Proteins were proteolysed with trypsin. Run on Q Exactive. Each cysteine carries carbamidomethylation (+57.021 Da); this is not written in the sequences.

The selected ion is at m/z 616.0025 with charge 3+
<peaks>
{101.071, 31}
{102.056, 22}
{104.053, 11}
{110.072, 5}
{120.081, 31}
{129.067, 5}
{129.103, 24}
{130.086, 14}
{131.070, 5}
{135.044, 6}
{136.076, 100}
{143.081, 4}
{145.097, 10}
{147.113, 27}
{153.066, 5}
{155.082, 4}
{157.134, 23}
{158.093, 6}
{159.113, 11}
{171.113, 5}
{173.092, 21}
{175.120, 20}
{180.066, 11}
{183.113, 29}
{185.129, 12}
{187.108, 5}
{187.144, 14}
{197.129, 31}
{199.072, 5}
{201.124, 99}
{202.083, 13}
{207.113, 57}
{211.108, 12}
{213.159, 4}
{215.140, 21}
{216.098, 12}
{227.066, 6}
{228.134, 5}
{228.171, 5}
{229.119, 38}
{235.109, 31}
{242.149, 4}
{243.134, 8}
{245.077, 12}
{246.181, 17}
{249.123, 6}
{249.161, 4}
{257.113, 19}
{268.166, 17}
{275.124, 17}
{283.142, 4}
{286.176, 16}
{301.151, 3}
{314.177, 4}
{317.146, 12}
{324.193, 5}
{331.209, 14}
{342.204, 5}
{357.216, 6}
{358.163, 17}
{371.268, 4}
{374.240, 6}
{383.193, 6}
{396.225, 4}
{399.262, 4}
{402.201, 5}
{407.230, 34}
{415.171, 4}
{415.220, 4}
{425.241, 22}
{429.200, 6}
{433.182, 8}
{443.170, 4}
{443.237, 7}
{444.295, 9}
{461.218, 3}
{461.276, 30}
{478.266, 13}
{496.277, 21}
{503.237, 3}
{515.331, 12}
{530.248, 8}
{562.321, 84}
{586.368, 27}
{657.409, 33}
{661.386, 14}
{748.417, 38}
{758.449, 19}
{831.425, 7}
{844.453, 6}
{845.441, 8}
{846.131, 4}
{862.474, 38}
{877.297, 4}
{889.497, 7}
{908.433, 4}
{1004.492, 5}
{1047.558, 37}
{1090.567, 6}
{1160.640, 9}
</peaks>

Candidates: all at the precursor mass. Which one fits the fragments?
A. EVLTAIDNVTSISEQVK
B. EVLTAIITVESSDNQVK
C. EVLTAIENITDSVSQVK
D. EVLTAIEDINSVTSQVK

Choice D (EVLTAIEDINSVTSQVK). The matched b and y ions number 5 for A, 6 for B, 8 for C and 11 for D.

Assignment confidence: firm
Annotated peaks:
| m/z | ion |
|---|---|
| 147.113 | y1 +K |
| 246.181 | y2 +V |
| 374.240 | y3 +Q |
| 461.276 | y4 +S |
| 562.321 | y5 +T |
| 661.386 | y6 +V |
| 748.417 | y7 +S |
| 862.474 | y8 +N |
| 1090.567 | y10 +DI |
| 229.119 | b2 +EV |
| 342.204 | b3 +L |
| 129.103 | y1-H2O |
| 130.086 | y1-NH3 |
| 228.171 | y2-H2O |
| 357.216 | y3-NH3 |
| 844.453 | y8-H2O |
| 845.441 | y8-NH3 |
| 211.108 | b2-H2O |
| 324.193 | b3-H2O |
| 425.241 | b4-H2O |
| 496.277 | b5-H2O |
| 102.056 | a1 |
| 201.124 | a2 |
| 268.166 | int LTA-H2O |
| 283.142 | int NSV-H2O |
| 286.176 | int LTA |
| 301.151 | int NSV |
| 317.146 | int TSQ |
| 358.163 | int IED |
| 399.262 | int LTAI |
| 402.201 | int NSVT |
| 415.220 | int TAIE |
| 429.200 | int AIED |
| 101.071 | Q immonium |